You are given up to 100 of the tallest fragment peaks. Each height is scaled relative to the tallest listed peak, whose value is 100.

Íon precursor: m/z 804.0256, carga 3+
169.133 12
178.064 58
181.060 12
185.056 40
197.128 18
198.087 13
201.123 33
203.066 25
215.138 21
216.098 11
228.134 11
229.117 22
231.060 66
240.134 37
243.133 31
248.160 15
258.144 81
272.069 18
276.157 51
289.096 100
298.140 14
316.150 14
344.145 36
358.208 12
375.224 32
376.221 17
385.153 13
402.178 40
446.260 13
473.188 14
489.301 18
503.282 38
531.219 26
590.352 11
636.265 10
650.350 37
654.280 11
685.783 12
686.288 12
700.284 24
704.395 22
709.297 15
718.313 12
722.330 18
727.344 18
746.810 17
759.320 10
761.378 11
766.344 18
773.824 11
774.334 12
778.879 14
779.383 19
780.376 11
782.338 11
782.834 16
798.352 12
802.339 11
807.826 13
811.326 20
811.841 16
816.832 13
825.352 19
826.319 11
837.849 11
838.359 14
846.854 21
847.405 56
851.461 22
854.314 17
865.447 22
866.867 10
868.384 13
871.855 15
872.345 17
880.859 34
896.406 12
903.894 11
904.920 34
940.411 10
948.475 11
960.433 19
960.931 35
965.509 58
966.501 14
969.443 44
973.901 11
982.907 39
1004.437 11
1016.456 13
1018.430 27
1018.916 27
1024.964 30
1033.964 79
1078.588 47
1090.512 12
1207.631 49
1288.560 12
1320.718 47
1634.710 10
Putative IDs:
- DDIEEDHLRDC[Carbamidomethyl]FSQFGAVEK (high)
Mods: carbamidomethylation on C11 | Share of listed intensity explained: 50% | Bonds covered: 14 of 19 | From protein: Zgc:77366 (hnrnpa0a, Q6NYB0) | Taxon: Danio rerio | Residues whose order the peaks leave open: R9-F12, E19-K20
Matched peaks: 198.087 = internal-SQ-H2O; 201.123 = internal-DI-CO; 203.066 = a2; 215.138 = internal-IE-CO; 216.098 = internal-SQ; 228.134 = internal-GAV; 229.117 = internal-DI; 231.060 = b2; 243.133 = internal-IE; 258.144 = y2-H2O; 276.157 = y2; 316.150 = a3; 344.145 = b3; 375.224 = y3; 446.260 = y4; 473.188 = b4; 503.282 = y5; 650.350 = y6; 722.330 = y12^2+; 727.344 = y18^3+; 761.378 = y7-NH3; 778.879 = y13^2+; 779.383 = y13^2+ M+1; 798.352 = p-NH3^3+; 807.826 = b13-H2O^2+; 816.832 = b13^2+; 826.319 = a7; 847.405 = y14^2+; 854.314 = b7; 865.447 = y8; 871.855 = b14-H2O^2+; 872.345 = b14-NH3^2+; 880.859 = b14^2+; 896.406 = y15-NH3^2+; 904.920 = y15^2+; 960.433 = y16-H2O^2+; 960.931 = y16-NH3^2+; 969.443 = y16^2+; 973.901 = b16-H2O^2+; 982.907 = b16^2+; 1018.430 = b17^2+; 1024.964 = y17-H2O^2+; 1033.964 = y17^2+; 1090.512 = y18^2+
Probable second peptide in the scan: C[Carbamidomethyl]QLEINFNTLQTK (2+), giving 248.160 = y2; 289.096 = b2; 376.221 = y3; 402.178 = b3; 489.301 = y4; 531.219 = b4; 590.352 = y5; 704.395 = y6; 851.461 = y7; 965.509 = y8; 1078.588 = y9; 1207.631 = y10; 1320.718 = y11

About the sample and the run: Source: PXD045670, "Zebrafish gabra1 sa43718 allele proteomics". Sample source (organism): Danio rerio. Sample details: material: whole brain homogenate. Peptides were generated by digestion with trypsin. Acquisition instrument: Q Exactive.